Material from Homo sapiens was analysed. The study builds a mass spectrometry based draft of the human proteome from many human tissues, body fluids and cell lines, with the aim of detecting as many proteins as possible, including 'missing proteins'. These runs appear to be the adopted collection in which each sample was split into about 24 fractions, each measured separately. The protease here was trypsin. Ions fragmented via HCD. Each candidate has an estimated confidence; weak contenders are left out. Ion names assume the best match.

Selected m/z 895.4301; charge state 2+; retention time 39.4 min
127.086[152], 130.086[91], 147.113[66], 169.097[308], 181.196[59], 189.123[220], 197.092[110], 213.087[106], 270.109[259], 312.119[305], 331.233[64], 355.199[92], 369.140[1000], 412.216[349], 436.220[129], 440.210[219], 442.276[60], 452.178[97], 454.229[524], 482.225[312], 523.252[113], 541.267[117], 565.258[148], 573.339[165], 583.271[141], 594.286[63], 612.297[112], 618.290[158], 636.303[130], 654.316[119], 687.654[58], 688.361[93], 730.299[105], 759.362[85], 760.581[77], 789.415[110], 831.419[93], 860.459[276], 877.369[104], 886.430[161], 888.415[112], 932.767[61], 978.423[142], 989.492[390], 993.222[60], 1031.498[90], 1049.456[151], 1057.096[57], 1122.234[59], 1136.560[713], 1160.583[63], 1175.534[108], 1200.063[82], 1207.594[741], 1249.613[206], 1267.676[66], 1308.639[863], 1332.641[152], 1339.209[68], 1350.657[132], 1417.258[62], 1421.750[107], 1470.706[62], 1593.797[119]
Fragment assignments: 147.113 y1, 331.233 y3, 573.339 y5, 688.361 y6, 789.415 y7, 860.459 y8, 989.492 y9, 1136.560 y10, 1207.594 y11, 1308.639 y12, 1593.797 y15, 197.092 b2, 312.119 b3, 369.140 b4, 482.225 b5, 583.271 b6, 654.316 b7, 130.086 y1-NH3, 565.258 b6-H2O, 636.303 b7-H2O, 169.097 a2, 454.229 a5, 886.430 precursor-H2O^2+, 213.087 int. PD, 270.109 int. PDG
Proposed peptide: (ac)-GPDGLTAFEATDNQAIK
Confidence: secure, 99%
Mass error: -4.1 ppm
Intensity explained: 63%
Source protein: Myotrophin (MTPN, P58546)
Residues: 98-114
Measured neutral mass: 1788.846 Da